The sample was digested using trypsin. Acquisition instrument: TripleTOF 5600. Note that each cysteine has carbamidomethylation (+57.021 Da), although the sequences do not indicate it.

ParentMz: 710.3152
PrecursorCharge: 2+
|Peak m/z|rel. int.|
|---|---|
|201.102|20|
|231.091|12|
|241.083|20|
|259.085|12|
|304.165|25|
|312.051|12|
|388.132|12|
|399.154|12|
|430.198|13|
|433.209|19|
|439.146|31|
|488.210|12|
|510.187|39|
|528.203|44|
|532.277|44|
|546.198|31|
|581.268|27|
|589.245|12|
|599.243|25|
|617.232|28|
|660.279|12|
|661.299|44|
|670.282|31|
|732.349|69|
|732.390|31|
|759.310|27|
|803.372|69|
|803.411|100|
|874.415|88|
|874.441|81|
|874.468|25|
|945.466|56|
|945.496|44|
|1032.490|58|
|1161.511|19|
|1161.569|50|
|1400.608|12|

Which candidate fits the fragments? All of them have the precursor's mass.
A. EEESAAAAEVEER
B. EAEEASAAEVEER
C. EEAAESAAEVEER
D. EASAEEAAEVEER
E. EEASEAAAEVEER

Candidate A.

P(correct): 0.99
Fragment annotation:
* 241.083 = b2-H2O
* 304.165 = y2
* 388.132 = b3
* 433.209 = y3
* 528.203 = b5-H2O
* 532.277 = y4
* 546.198 = b5
* 581.268 = y11++
* 589.245 = a6
* 617.232 = b6
* 661.299 = y5
* 732.349 = y6
* 759.310 = b8
* 803.372 = y7
* 874.415 = y8
* 945.466 = y9
* 1032.490 = y10
* 1161.511 = y11